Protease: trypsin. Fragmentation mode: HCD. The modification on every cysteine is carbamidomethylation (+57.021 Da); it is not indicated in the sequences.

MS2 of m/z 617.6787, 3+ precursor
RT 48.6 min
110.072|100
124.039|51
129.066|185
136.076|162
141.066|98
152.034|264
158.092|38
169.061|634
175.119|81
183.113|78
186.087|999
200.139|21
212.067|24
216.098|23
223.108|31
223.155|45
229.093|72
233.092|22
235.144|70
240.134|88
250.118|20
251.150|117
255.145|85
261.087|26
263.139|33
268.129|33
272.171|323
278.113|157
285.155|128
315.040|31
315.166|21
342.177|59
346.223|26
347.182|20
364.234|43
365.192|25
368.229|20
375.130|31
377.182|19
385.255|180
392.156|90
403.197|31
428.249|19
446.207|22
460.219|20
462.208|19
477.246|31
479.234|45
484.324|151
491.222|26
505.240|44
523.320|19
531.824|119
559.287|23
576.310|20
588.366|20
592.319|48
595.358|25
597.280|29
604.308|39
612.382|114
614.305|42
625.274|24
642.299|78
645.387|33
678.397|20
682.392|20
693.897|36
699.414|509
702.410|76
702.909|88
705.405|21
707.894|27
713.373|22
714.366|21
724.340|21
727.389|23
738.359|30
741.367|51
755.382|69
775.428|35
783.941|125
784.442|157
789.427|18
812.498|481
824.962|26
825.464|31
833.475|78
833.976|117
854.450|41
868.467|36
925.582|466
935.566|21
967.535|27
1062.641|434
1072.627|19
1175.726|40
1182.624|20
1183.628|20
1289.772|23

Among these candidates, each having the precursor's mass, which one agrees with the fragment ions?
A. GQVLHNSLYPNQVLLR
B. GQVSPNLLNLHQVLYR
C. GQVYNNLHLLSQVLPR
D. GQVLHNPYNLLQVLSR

C, which is GQVYNNLHLLSQVLPR. Matched b and y ions by option: 6 for A, 6 for B, 19 for C and 6 for D.

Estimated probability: 0.99
Peak assignments: 175.119 y1, 272.171 y2, 385.255 y3, 484.324 y4, 612.382 y5, 699.414 y6, 812.498 y7, 925.582 y8, 1062.641 y9, 531.824 y9²⁺, 1175.726 y10, 588.366 y10²⁺, 1289.772 y11, 645.387 y11²⁺, 702.410 y12²⁺, 783.941 y13²⁺, 833.475 y14²⁺, 186.087 b2, 285.155 b3, 255.145 y2-NH3, 368.229 y3-NH3, 595.358 y5-NH3, 682.392 y6-NH3, 693.897 y12-NH3²⁺, 775.428 y13-NH3²⁺, 824.962 y14-NH3²⁺, 169.061 b2-NH3, 268.129 b3-NH3, 158.092 a2, 216.098 internal-SQ, 223.155 internal-LH-CO, 229.093 internal-NN, 235.144 internal-VY-CO, 250.118 internal-YN-CO, 251.150 internal-LH, 263.139 internal-VY, 278.113 internal-YN, 315.166 internal-SQV, 342.177 internal-NNL, 364.234 internal-LHL, 365.192 internal-NLH, 377.182 internal-VYN, 392.156 internal-YNN, 428.249 internal-LSQV, 479.234 internal-NNLH, 491.222 internal-VYNN, 505.240 internal-QVYN, 110.072 H immonium, 136.076 Y immonium, 702.909 y12²⁺ 13C, 784.442 y13²⁺ 13C, 825.464 y14-NH3²⁺ 13C, 833.976 y14²⁺ 13C